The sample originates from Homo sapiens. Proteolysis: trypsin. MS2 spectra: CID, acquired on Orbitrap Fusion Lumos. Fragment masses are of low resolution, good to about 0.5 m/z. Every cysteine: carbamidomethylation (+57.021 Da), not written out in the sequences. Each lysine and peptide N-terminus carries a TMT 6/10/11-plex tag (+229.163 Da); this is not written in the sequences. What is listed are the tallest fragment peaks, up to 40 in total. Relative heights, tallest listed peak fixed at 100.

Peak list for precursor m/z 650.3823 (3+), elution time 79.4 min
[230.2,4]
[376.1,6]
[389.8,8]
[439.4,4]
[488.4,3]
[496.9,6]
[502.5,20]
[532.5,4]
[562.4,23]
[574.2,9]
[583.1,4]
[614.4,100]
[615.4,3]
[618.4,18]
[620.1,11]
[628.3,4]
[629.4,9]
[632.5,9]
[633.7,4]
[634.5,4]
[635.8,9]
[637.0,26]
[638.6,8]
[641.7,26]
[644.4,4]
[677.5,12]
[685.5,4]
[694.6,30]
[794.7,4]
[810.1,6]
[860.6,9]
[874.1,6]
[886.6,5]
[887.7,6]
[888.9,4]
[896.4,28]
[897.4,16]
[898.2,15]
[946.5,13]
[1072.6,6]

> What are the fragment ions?
562.4 y_2 +WK | 677.5 y_3 +D | 946.5 y_6 +PGD | 810.1 y_10²⁺ | 502.5 b_5²⁺ | 637.0 b_8²⁺ +PGD | 694.6 b_9²⁺ +D | 685.5 b_9-H2O²⁺ | 618.4 a_4

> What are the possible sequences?
TTTIKPGDDWK
Certainty: 99%
Close rivals: none found

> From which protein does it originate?
Probable ATP-dependent RNA helicase DDX6 (DDX6, P26196), residues 63 to 73.